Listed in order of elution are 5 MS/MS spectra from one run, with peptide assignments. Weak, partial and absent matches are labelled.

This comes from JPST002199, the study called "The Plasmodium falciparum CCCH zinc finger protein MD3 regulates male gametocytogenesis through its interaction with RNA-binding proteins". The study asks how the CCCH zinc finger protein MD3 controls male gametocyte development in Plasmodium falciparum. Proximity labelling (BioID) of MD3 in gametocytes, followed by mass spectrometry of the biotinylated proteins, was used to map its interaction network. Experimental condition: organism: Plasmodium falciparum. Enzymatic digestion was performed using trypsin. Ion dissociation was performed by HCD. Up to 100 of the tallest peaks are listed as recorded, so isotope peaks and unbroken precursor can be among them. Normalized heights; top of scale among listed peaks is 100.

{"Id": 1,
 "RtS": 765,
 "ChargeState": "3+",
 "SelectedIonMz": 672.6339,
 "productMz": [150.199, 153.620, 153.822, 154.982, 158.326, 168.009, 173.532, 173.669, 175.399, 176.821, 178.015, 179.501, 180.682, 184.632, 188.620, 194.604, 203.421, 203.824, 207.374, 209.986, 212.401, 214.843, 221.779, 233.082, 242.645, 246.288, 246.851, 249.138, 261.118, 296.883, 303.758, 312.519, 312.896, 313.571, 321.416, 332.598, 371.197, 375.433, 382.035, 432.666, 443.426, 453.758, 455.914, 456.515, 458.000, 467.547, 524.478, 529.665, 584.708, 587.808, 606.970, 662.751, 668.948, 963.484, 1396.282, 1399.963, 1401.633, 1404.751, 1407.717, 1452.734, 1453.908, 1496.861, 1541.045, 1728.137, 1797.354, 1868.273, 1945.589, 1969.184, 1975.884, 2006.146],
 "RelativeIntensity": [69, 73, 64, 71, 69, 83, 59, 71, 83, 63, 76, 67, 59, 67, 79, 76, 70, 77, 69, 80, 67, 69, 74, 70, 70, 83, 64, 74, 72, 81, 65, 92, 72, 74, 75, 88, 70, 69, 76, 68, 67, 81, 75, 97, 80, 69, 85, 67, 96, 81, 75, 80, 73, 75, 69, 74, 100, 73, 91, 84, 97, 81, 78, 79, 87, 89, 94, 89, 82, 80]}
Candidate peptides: none found

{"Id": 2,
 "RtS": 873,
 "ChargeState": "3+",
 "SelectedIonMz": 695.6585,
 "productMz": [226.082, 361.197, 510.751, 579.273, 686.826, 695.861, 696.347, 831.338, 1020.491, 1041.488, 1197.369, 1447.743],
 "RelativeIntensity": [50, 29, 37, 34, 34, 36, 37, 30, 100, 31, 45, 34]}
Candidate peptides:
* ENQNNITNHPNSVNSSSTK: weak
Fragment matches:
  226.082 b2-H2O
  510.751 y10^2
  579.273 y11^2
  686.826 y13^2
  1020.491 y10

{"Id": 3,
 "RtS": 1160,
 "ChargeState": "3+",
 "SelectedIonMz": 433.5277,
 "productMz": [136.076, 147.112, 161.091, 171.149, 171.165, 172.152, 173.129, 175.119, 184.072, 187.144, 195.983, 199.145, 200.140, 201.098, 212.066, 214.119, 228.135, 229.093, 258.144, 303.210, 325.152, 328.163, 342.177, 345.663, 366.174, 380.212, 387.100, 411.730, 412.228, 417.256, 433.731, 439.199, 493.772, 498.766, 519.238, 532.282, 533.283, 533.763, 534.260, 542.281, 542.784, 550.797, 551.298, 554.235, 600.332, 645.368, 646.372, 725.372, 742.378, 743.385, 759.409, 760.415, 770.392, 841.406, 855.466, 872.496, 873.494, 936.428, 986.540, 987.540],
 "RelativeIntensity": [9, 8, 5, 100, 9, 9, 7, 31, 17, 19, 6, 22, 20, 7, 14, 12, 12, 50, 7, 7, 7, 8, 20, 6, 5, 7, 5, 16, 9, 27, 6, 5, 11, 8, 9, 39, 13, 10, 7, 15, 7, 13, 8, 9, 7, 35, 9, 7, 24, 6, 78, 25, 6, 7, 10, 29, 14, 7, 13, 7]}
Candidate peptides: unassigned
Several fragments fit a peptide of similar m/z: VVNNLNIDNKR, charge 3, m/z 433.58; its peaks: y1 175.119, b2 199.145, y3 417.256, y4 532.282, y5 645.368, y6 759.409, y7 872.496, y8 986.540

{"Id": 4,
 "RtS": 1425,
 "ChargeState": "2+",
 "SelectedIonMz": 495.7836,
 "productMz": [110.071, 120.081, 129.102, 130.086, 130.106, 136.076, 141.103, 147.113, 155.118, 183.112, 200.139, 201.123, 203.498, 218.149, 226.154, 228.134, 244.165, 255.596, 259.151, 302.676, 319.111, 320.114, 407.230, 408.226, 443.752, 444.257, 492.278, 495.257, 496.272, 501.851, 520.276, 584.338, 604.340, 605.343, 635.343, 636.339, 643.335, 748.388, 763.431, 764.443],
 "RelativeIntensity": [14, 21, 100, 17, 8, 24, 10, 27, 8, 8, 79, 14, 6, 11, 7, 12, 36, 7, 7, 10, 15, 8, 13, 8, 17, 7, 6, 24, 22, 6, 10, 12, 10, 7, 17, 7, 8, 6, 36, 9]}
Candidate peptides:
* NIKLDYPK: strong
PTMs: none
Theoretical neutral mass: 989.5546 Da
Precursor error: -2.0 ppm
Residues the ladder does not order: N1-I2, L4-D5
Fragment matches:
  129.102 y1-H2O
  130.086 y1-NH3
  130.106 y1-H2O M+1
  136.076 immonium Y
  147.113 y1
  200.139 a2
  226.154 b4-H2O^2
  228.134 b2
  244.165 y2
  407.230 y3
  520.276 internal KLDY
  584.338 b5
  635.343 y5
  763.431 y6

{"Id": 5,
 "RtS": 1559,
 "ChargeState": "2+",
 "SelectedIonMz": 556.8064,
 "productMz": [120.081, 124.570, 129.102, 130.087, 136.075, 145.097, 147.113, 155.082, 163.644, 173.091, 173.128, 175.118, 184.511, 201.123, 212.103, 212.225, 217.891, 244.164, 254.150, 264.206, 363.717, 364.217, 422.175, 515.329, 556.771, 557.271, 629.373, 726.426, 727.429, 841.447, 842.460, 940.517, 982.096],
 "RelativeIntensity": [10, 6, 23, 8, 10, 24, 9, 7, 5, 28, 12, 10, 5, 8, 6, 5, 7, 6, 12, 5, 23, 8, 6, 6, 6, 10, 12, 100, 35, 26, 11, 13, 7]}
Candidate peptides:
* KEEPRTPQK: moderate
Fragment matches:
  129.102 y1-H2O
  130.087 y1-NH3
  147.113 y1
  363.717 y6^2
  364.217 y6^2 M+1
  629.373 y5
  726.426 y6
  727.429 y6 M+1